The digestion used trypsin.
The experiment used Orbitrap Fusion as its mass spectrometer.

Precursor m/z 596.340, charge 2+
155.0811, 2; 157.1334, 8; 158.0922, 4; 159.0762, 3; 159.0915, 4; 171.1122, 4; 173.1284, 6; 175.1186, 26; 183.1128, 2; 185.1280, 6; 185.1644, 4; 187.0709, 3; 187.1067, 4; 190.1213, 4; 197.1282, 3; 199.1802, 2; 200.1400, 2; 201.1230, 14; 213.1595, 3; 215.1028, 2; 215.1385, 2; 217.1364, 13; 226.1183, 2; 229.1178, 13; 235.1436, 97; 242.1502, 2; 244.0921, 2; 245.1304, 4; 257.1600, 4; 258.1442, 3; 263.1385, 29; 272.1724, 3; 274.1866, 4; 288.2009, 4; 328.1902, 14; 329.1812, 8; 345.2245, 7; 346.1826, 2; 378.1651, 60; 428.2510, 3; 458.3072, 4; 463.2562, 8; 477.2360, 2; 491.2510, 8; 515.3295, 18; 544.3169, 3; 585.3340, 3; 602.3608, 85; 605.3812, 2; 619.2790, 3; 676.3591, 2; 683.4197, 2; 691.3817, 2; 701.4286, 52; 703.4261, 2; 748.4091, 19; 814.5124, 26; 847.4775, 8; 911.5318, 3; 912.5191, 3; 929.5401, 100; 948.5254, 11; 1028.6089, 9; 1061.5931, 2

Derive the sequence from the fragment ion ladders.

Precursor record: m/z 596.340 | charge 2+ | neutral mass 1190.665 Da.

Here is the y series, read from the C-terminus and starting from water plus a proton (19.018):
y1 175.1186: +156.1008 = R
y2 274.1866: +99.0680 = V
y3 345.2245: +71.0379 = A
y4 458.3072: +113.0827 = L/I
y5 515.3295: +57.0223 = G
y6 602.3608: +87.0313 = S
y7 701.4286: +99.0678 = V
y8 814.5124: +113.0838 = L/I
y9 929.5401: +115.0277 = D
y10 1028.6089: +99.0688 = V
The gap from the last y ion to the whole peptide (MH+) is 163.06, which corresponds to Y

b-ion ladder, read starting at the N-terminus, from a single proton (1.007):
b2 263.1385: +262.1312 = a gap, perhaps V + Y
b3 378.1651: +115.0266 = D
b4 491.2510: +113.0859 = L/I

The peptide that matches is YVDLVSGIAVR, with a calculated mass of 1190.666 Da. Caveat: nothing in these steps tells L from I.

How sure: very high, 99%
Peak annotations: 157.13 [internal IA-CO], 158.09 [y1-NH3], 171.11 [internal GI], 175.12 [y1], 185.13 [internal IA], 185.16 [internal LV-CO], 187.11 [internal VS], 201.12 [internal DL-CO], 213.16 [internal LV], 215.10 [internal VD], 229.12 [internal DL], 235.14 [a2], 242.15 [internal GIA], 245.13 [b2-H2O], 257.16 [y2-NH3], 258.14 [internal SGI], 263.14 [b2], 274.19 [y2], 329.18 [internal SGIA], 345.22 [y3], 378.17 [b3], 458.31 [y4], 463.26 [a4], 491.25 [b4], 515.33 [y5], 585.33 [y6-NH3], 602.36 [y6], 683.42 [y7-H2O], 701.43 [y7], 814.51 [y8], 911.53 [y9-H2O], 912.52 [y9-NH3], 929.54 [y9], 1028.61 [y10]